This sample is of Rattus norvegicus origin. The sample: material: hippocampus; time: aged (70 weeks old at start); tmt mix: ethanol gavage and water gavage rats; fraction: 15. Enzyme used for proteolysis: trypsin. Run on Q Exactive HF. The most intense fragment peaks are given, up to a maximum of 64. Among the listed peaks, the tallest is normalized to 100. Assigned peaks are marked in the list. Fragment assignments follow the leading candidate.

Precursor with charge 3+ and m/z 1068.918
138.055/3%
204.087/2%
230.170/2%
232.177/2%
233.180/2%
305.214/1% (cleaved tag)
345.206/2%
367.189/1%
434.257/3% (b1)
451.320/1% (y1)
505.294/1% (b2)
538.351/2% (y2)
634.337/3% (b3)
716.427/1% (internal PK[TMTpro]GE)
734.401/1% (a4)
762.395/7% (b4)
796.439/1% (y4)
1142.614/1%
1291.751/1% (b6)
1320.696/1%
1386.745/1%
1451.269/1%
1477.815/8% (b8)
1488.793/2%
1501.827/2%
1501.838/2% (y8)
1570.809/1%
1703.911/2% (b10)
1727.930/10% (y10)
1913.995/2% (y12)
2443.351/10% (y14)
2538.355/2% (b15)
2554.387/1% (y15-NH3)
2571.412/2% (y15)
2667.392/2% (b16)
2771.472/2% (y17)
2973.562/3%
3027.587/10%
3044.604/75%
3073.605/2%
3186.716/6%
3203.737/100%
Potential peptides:
1. [TMTpro]-EAEQPK[TMTpro]GEPESGEK[TMTpro]EESK[TMTpro] (99%)
Mods: a TMTpro tag on the N-terminus, a TMTpro tag on K6, a TMTpro tag on K14 and a TMTpro tag on K18; Calculated mass: 3203.7304 Da; Matched intensity: 23%; Backbone bonds with an ion: 11 of 17; From protein: Heterochromatin protein 1-binding protein 3 (Hp1bp3, Q6P747); Organism: Rattus norvegicus; Observed mass: 3203.732 Da